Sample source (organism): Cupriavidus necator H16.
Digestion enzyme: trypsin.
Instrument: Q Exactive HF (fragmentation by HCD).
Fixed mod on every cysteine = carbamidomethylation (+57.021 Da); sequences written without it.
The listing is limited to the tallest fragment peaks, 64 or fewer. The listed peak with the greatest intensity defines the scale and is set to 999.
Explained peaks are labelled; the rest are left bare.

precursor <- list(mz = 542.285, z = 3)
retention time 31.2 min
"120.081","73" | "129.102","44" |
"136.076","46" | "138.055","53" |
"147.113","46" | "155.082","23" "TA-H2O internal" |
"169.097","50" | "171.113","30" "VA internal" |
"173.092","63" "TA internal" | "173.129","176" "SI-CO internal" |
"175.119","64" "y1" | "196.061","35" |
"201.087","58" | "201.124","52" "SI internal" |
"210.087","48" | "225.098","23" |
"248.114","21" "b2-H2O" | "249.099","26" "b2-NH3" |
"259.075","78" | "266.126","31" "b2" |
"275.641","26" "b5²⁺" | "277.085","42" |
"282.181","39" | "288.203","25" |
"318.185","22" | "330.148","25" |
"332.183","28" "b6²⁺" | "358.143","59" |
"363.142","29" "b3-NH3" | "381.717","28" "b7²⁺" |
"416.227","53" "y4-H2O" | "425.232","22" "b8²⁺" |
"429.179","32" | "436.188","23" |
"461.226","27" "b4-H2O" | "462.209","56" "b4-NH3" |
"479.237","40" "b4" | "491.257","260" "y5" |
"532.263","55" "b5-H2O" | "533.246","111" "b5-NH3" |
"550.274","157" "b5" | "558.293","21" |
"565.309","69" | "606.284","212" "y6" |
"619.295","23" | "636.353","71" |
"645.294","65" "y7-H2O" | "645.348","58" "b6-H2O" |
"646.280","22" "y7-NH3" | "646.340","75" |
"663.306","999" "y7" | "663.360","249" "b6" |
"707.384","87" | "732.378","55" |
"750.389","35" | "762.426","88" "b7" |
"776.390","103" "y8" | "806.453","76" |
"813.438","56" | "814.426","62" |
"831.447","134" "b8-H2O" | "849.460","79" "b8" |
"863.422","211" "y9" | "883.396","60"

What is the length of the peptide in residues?
Residues: 16.

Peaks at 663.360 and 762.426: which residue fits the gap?
They sit 99.066 apart, and that matches valine (V) (residue mass 99.068).

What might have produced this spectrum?
QHNVALVSIGN(deam)GTASR (confidence 0.99)

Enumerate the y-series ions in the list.
y1, y5, y6, y7, y8 and y9.

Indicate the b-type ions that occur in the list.
b2, b4, b5, b6, b7 and b8.

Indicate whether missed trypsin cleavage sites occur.
No missed cleavages.

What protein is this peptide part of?
Transcriptional accessory protein (tex, Q0KBQ7), residues 389 to 404.